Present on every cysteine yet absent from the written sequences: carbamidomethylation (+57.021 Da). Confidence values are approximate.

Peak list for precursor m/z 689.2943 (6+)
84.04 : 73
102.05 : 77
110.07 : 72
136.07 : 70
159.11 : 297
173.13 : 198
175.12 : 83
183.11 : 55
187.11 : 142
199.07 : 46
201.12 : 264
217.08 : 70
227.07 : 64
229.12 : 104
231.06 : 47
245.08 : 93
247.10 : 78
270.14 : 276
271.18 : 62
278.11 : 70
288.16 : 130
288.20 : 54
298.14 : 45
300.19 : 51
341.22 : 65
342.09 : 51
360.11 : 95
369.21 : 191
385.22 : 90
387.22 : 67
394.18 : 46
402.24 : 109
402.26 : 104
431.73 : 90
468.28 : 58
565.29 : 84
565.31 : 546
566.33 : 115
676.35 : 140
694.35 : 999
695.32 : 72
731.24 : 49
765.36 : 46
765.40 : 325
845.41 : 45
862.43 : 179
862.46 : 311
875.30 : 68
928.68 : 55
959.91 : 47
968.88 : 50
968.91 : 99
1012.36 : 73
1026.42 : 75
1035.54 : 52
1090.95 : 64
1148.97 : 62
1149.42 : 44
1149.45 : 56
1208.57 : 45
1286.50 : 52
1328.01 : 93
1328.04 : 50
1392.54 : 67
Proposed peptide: SVTVVEDDEDEDGDDLLHHHHGSHCSSSGDPAEYNLR, 90%
Modified residues: only the fixed ones | Matched intensity: 60% | Protein match: Prelamin-A/C (LMNA, P02545) | Position in protein: 546-582 | Taxon: Homo sapiens | Precursor neutral mass: 4129.722 Da | Stretches of unproven order: S1-V2, V4-S26, S27-D30
Labelled peaks: 102.05 (immonium E) | 110.07 (immonium H) | 136.07 (immonium Y) | 159.11 (a2) | 175.12 (y1) | 187.11 (b2) | 227.07 (internal ED-H2O) | 245.08 (internal ED) | 270.14 (b3-H2O) | 271.18 (y2-NH3) | 278.11 (internal YN) | 288.16 (b3) | 288.20 (y2) | 298.14 (internal PAE) | 300.19 (internal VTV) | 360.11 (internal EDD) | 369.21 (b4-H2O) | 385.22 (y3-NH3) | 402.24 (y3) | 431.73 (y7 2+) | 468.28 (b5-H2O) | 565.31 (y4) | 676.35 (y5-H2O) | 694.35 (y5) | 765.40 (y6) | 845.41 (y7-NH3) | 862.43 (y7) | 1208.57 (y11)

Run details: Origin (species): Homo sapiens. Conditions of this sample: strain: TIG-120; material: dermal fibroblast cells. Digestion: trypsin. The instrument used was TripleTOF 5600.